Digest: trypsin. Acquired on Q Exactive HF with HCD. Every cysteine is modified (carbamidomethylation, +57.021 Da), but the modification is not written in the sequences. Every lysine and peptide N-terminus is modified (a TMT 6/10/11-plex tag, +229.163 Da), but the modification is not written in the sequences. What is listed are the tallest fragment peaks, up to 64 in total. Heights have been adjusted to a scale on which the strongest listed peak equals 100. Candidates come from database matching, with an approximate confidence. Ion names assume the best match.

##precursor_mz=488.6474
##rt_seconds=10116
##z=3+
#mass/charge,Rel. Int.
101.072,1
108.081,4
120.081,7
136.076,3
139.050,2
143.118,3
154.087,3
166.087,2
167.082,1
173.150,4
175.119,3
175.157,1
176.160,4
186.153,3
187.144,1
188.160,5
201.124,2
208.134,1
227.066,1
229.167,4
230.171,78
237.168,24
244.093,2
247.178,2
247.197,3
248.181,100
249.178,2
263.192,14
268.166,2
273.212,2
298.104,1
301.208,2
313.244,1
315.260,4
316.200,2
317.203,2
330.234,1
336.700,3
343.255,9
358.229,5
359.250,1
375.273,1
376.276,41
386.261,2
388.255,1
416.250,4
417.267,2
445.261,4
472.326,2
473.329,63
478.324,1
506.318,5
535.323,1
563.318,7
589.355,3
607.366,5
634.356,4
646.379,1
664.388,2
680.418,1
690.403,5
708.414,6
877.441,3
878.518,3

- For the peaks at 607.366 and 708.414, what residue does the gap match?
  The spacing comes out at 101.048. That corresponds to threonine (T), residue mass 101.048.

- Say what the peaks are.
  {"y1": 376.276, "y2": 473.329, "y2^2": 237.168, "b1": 343.255, "b2": 506.318, "b3": 607.366, "b4": 708.414, "b6": 878.518, "y1-NH3": 359.250, "b3-H2O": 589.355, "b4-H2O": 690.403, "a1": 315.260, "a2": 478.324, "a4": 680.418, "internal GIP": 268.166, "immonium Y": 136.076, "intact tag": 230.171}

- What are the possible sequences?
  LYTTIGIPK
Confidence: 0.99

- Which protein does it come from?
  Carboxypeptidase (EMIHUDRAFT_456517, R1FBK7), residues 668 to 676 (other genes whose proteins hold it: 1).

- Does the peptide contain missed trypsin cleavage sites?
  None.

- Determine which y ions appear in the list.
  y1 and y2.